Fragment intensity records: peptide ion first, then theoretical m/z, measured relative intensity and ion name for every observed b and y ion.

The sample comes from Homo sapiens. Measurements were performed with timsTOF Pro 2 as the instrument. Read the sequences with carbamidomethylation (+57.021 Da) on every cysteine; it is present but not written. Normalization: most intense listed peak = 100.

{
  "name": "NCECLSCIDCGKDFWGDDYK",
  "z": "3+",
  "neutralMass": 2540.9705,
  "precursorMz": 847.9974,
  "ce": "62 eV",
  "mzs": [275.081, 310.176, 392.169, 404.123, 425.203, 540.230, 564.154, 587.264, 597.251, 615.775, 677.238, 695.790, 749.283, 753.304, 783.331, 809.846, 889.861, 930.399, 933.377, 989.919, 1037.385, 1045.426, 1069.934, 1134.456, 1152.412, 1173.521, 1230.543, 1390.573, 1505.600, 1618.684, 1865.747],
  "intensities": [51, 96, 44, 63, 45, 29, 34, 54, 100, 45, 20, 44, 29, 59, 26, 35, 81, 92, 93, 63, 32, 25, 42, 29, 39, 25, 24, 34, 41, 10, 16],
  "ion": ["b2", "y2", "y6++", "b3", "y3", "y4", "b4", "y9++", "y5", "y10++", "b5", "y11++", "b12++", "y12++", "y6", "y13++", "y14++", "y7", "y15++", "y16++", "b8", "y8", "y17++", "y18++", "b9", "y9", "y10", "y11", "y12", "y13", "y15"]
}

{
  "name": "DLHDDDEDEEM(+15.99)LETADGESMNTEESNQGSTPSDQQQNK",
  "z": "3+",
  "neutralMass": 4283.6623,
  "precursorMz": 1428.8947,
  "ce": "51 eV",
  "mzs": [147.113, 366.177, 481.204, 517.273, 645.331, 659.305, 680.728, 711.258, 760.358, 801.791, 840.301, 847.390, 888.885, 944.443, 955.328, 1045.491, 1081.895, 1084.370, 1132.523, 1189.544, 1213.413, 1319.482, 1360.448, 1406.576, 1431.646, 1473.532, 1518.678, 1602.575, 1647.720, 1703.622, 1774.660, 1889.687, 1946.708],
  "intensities": [100, 63, 46, 72, 24, 74, 69, 68, 84, 61, 36, 34, 11, 64, 31, 24, 57, 56, 41, 10, 38, 24, 10, 40, 46, 63, 16, 58, 34, 43, 32, 10, 50],
  "ion": ["y1", "b3", "b4", "y4", "y5", "y12++", "b11++", "b6", "y6", "b13++", "b7", "y7", "y16++", "y8", "b8", "y9", "b19++", "b9", "y10", "y11", "b10", "b23++", "b11", "y26++", "y13", "b12", "y14", "b13", "y15", "b14", "b15", "b16", "b17"]
}

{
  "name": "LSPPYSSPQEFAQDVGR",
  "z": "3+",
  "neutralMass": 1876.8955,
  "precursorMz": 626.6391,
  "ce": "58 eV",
  "mzs": [331.209, 446.236, 574.294, 645.324, 645.331, 792.400, 839.397, 1049.501, 1146.554, 1304.616, 1320.618],
  "intensities": [100, 49, 49, 50, 69, 54, 70, 24, 15, 7, 37],
  "ion": ["y3", "y4", "y5", "b6", "y6", "y7", "y15++", "y9", "y10", "b12", "y12"]
}

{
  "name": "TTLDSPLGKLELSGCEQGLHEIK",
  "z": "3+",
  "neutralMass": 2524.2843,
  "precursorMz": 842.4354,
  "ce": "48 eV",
  "mzs": [147.113, 203.103, 260.197, 389.239, 431.214, 526.298, 639.382, 696.404, 785.404, 824.462, 953.505, 1105.560, 1113.536, 1155.626, 1170.557, 1257.589, 1268.710, 1499.716],
  "intensities": [58, 100, 10, 8, 8, 5, 5, 7, 7, 5, 7, 9, 6, 4, 5, 6, 1, 3],
  "ion": ["y1", "b2", "y2", "y3", "b4", "y4", "y5", "y6", "b8", "y7", "y8", "y20++", "y9", "b11", "y10", "y11", "b12", "y13"]
}

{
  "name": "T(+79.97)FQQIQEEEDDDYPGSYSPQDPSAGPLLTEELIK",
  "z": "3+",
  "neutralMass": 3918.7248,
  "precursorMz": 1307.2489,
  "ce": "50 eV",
  "mzs": [147.113, 260.197, 373.281, 502.324, 631.366, 684.393, 732.414, 741.906, 845.498, 854.462, 955.392, 958.582, 1055.635, 1084.435, 1100.063, 1112.656, 1183.693, 1213.477, 1270.725, 1296.621, 1367.778, 1482.805, 1547.699, 1610.864, 1707.916, 1818.674],
  "intensities": [100, 22, 11, 10, 16, 14, 19, 11, 15, 11, 6, 8, 15, 5, 8, 20, 15, 3, 6, 7, 35, 1, 3, 2, 8, 2],
  "ion": ["y1", "y2", "y3", "y4", "y5", "y13++", "y6", "y14++", "y7", "y16++", "b7", "y8", "y9", "b8", "y21++", "y10", "y11", "b9", "y12", "y24++", "y13", "y14", "y28++", "y15", "y16", "b14"]
}

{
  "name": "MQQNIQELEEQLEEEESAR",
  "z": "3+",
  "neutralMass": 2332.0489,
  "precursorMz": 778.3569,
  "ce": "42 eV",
  "mzs": [175.119, 388.165, 462.231, 502.208, 591.273, 615.292, 720.316, 849.358, 962.443, 1090.501, 1219.544],
  "intensities": [100, 15, 28, 35, 31, 30, 12, 20, 20, 5, 28],
  "ion": ["y1", "b3", "y4", "b4", "y5", "b5", "y6", "y7", "y8", "y9", "y10"]
}

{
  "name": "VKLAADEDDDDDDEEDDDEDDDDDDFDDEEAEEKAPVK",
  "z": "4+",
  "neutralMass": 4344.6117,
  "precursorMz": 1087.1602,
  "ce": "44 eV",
  "mzs": [147.113, 228.171, 246.181, 271.687, 341.255, 343.234, 400.729, 412.292, 414.271, 436.248, 483.329, 500.769, 542.366, 594.257, 598.356, 622.804, 671.409, 680.317, 709.284, 727.398, 753.852, 773.805, 800.451, 811.365, 842.425, 868.878, 871.488, 926.392, 957.452, 983.905, 1000.531, 1041.419, 1072.479, 1075.388, 1098.932, 1129.573, 1163.454, 1187.506, 1190.415, 1220.967, 1244.600, 1302.533, 1335.994, 1359.627, 1400.515, 1417.560, 1465.037, 1506.696, 1522.550, 1546.603, 1621.723, 1675.645, 1736.750, 1790.672, 1851.777, 1966.681, 1966.804, 1967.671],
  "intensities": [100, 79, 30, 30, 54, 57, 27, 18, 50, 34, 35, 29, 64, 20, 22, 31, 26, 28, 36, 28, 32, 18, 29, 22, 24, 26, 79, 16, 13, 23, 10, 24, 4, 17, 42, 16, 21, 45, 19, 30, 23, 25, 16, 34, 11, 35, 9, 37, 8, 4, 4, 24, 18, 16, 8, 9, 15, 4],
  "ion": ["y1", "b2", "y2", "y5++", "b3", "y3", "y7++", "b4", "y4", "y8++", "b5", "y9++", "y5", "b11++", "b6", "y11++", "y6", "y12++", "b13++", "b7", "y13++", "b14++", "y7", "y14++", "b8", "y15++", "y8", "y16++", "b9", "y17++", "y9", "y18++", "b10", "b19++", "y19++", "y10", "y20++", "b11", "b21++", "y21++", "y11", "b12", "y23++", "y12", "y24++", "b13", "y25++", "y13", "y26++", "b14", "y14", "b15", "y15", "b16", "y16", "b34++", "y17", "y34++"]
}

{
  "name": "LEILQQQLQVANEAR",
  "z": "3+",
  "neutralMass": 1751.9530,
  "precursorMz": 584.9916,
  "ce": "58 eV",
  "mzs": [243.134, 246.156, 356.218, 375.199, 469.302, 489.242, 560.279, 659.347, 787.406, 900.490, 1028.548, 1156.607],
  "intensities": [93, 30, 28, 28, 5, 32, 23, 22, 100, 13, 12, 38],
  "ion": ["b2", "y2", "b3", "y3", "b4", "y4", "y5", "y6", "y7", "y8", "y9", "y10"]
}

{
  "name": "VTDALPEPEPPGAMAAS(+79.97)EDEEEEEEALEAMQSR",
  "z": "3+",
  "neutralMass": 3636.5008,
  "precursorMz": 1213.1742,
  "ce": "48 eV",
  "mzs": [175.119, 316.150, 387.187, 390.210, 500.271, 521.250, 592.287, 721.330, 726.367, 823.420, 834.414, 905.451, 952.462, 1034.494, 1163.536, 1182.448, 1203.589, 1274.626, 1292.579, 1343.530, 1421.621, 1476.704, 1550.664, 1661.686, 1794.733],
  "intensities": [37, 30, 42, 29, 27, 27, 100, 31, 15, 22, 71, 23, 28, 16, 24, 28, 33, 13, 23, 34, 33, 5, 15, 11, 26],
  "ion": ["y1", "b3", "b4", "y3", "b5", "y4", "y5", "y6", "b7", "b8", "y7", "y8", "b9", "y9", "y10", "y20++", "b12", "b13", "y11", "y24++", "y12", "b15", "y13", "y30++", "y15"]
}